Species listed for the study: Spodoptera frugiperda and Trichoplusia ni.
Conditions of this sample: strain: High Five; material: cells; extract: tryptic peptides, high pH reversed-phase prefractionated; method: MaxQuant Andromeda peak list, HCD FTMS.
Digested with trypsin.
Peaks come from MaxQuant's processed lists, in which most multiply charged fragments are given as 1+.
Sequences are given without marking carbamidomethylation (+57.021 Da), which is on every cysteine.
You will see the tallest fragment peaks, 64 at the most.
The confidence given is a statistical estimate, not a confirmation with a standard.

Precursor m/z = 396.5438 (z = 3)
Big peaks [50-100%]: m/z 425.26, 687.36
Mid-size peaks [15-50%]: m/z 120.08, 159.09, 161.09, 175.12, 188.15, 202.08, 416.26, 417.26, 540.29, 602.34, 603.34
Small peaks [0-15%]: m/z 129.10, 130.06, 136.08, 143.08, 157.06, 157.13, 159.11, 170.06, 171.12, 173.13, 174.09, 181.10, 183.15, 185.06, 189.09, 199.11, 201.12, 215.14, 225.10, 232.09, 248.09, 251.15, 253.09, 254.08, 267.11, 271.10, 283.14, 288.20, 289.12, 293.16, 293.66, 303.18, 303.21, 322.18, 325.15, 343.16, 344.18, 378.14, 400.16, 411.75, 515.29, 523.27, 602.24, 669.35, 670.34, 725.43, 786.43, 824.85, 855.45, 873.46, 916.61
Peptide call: LSNSVFN[Deamidated]HLR, probability 0.99
Cleavages seen: 8 of 9
Observed mass: 1186.610 Da
Order not fixed by the main ion series: L1-S2
Fragment annotation: y5+ 687.36, y3+ 425.26, y4+ 540.29, int SN 202.08, y1+ 175.12, immonium F 120.08, a2+ 173.13, y7+ 873.46, int SNS-H2O 271.10, y6+ 786.43, y2+ 288.20, int SNS 289.12, int SN-CO 174.09, y5++ 344.18, b2+ 201.12, y4-NH3+ 523.27, int HL 251.15, y7-H2O+ 855.45, int N[Deamidated]H 253.09, int N[Deamidated]H-CO 225.10, int FN[Deamidated]H 400.16